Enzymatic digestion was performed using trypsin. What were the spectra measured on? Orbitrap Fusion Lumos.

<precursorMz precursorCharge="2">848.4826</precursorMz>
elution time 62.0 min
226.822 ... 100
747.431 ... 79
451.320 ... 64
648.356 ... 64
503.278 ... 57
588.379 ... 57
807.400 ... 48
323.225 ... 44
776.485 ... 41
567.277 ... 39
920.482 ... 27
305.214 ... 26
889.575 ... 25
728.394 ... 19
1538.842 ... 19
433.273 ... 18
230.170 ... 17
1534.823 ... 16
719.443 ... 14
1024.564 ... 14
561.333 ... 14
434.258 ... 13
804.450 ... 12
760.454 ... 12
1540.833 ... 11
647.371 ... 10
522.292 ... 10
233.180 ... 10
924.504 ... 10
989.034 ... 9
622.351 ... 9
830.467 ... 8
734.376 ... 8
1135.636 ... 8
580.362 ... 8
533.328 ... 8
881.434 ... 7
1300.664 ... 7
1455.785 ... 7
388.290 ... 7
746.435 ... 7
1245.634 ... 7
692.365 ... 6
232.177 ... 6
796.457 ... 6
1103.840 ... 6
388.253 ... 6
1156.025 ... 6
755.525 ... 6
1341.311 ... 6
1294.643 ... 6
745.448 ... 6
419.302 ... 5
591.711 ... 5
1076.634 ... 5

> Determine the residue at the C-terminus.
Lysine, written K.

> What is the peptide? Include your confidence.
[TMTpro]-QQMDLPVEK[TMTpro], 99%

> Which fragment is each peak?
intact tag: 305.214
b1: 433.273
y1: 451.320
b2: 561.333
y2: 580.362
y4: 776.485
b4: 807.400
y5: 889.575
b5: 920.482
y7: 1135.636

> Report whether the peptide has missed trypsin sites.
The peptide contains none.